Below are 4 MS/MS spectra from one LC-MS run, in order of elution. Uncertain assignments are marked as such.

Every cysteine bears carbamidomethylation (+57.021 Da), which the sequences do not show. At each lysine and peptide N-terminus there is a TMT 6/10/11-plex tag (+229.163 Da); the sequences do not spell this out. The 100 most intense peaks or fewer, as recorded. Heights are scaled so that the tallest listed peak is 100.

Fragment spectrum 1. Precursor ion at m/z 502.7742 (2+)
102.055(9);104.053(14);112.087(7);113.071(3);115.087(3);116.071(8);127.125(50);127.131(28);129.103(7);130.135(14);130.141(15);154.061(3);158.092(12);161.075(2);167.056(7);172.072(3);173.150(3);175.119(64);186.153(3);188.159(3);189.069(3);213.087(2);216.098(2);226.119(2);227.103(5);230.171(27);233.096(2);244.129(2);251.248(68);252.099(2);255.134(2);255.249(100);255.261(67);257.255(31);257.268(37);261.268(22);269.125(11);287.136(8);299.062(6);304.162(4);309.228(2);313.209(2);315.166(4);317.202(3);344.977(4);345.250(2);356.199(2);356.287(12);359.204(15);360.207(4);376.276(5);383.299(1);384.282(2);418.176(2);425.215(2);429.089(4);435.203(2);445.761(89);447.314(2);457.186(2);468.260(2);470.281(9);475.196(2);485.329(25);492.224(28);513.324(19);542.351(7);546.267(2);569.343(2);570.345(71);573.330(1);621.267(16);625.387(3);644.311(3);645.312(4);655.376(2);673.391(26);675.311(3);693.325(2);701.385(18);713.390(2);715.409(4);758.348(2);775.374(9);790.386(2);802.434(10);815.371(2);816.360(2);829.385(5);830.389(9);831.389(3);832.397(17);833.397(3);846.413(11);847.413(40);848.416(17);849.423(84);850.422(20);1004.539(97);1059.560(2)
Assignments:
- 175.119: y1+
- 304.162: y2+
- 435.203: y3+
- 492.224: y4+
- 317.202: b1+
- 513.324: b3+
- 570.345: b4+
- 701.385: b5+
- 158.092: y1-NH3+
- 287.136: y2-NH3+
- 418.176: y3-NH3+
- 475.196: y4-NH3+
- 485.329: a3+
- 542.351: a4+
- 673.391: a5+
- 1004.539: precursor+
- 102.055: imm E
- 104.053: imm M
- 112.087: imm R-NH3
- 230.171: intact tag
- 127.125: reporter ion
- 127.131: reporter ion
- 130.135: reporter ion
- 130.141: reporter ion
Leading candidate: SPVGMER
Confidence: uncertain, 55%
Other possibilities: none found

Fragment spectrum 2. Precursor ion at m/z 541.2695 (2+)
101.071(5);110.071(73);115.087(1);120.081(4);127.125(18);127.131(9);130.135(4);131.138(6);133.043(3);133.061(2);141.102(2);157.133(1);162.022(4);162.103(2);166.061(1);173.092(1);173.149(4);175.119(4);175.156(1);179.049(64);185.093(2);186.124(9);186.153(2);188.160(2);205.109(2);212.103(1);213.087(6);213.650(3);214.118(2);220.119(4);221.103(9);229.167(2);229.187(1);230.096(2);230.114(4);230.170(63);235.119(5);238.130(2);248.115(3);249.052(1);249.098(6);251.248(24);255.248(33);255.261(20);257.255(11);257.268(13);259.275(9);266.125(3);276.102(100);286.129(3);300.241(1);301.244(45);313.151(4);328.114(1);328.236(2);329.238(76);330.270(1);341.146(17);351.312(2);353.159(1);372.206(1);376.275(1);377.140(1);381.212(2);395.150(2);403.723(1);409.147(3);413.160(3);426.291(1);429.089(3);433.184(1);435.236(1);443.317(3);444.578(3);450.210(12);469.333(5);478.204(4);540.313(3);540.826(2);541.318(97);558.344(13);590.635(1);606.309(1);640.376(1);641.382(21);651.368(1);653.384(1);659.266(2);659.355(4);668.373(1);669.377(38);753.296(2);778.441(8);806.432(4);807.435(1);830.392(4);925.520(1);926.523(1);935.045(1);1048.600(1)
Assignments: no assignments
Leading candidate: unidentified

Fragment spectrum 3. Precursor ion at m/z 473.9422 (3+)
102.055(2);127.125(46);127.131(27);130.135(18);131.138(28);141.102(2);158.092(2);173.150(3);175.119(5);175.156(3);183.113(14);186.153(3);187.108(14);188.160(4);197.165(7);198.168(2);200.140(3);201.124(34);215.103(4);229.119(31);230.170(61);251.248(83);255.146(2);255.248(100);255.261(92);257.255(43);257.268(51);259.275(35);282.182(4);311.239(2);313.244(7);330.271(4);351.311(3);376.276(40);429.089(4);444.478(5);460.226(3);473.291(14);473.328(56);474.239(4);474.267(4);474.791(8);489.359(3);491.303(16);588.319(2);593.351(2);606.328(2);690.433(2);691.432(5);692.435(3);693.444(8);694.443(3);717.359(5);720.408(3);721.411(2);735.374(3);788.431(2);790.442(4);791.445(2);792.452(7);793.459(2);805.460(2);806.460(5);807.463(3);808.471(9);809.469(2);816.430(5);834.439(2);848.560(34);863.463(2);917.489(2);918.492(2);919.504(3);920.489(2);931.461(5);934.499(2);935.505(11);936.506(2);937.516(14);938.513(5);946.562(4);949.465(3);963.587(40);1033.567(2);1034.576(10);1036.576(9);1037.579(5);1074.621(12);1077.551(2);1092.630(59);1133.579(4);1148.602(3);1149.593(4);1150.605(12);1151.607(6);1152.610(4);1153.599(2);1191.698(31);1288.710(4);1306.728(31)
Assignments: no assignments
Leading candidate: unknown

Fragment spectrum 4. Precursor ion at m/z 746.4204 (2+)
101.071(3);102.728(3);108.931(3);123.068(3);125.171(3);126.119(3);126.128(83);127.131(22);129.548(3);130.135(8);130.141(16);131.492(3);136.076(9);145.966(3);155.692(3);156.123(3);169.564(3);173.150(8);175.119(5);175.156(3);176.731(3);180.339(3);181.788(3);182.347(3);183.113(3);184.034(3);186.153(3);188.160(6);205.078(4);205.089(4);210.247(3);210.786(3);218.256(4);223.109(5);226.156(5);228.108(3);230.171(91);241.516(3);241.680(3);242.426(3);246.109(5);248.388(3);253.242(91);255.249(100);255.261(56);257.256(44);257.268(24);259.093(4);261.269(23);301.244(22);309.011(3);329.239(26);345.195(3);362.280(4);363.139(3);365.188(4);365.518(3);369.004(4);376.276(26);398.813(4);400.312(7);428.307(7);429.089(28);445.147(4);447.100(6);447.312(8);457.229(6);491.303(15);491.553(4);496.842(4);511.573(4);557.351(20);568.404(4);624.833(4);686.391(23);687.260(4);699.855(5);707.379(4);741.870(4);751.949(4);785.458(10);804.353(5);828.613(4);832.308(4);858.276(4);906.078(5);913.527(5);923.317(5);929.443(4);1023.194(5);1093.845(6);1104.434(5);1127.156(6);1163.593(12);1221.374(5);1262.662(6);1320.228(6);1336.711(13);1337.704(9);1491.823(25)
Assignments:
- 376.276: y1+
- 491.303: y2+
- 707.379: y4+
- 1163.593: y8+
- 329.239: b1+
- 428.307: b2+
- 557.351: b3+
- 686.391: b4+
- 785.458: b5+
- 301.244: a1+
- 400.312: a2+
- 1491.823: precursor+
- 230.171: intact tag
- 126.119: reporter ion
- 126.128: reporter ion
- 127.131: reporter ion
- 130.135: reporter ion
- 130.141: reporter ion
Leading candidate: VVEEVTDDK
Confidence: favoured, 80%
Other possibilities: none found

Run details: Sampled organism(s): Cyprinodon variegatus. Sample details: run type: fraction series; material: liver; sex: male; TMT mix: 5 ethinyl estradiol 100 ng/L pools and 5 solvent control (DMSO) pools; time: 7 days exposure. The protease used was trypsin. Spectra from LTQ Orbitrap Elite.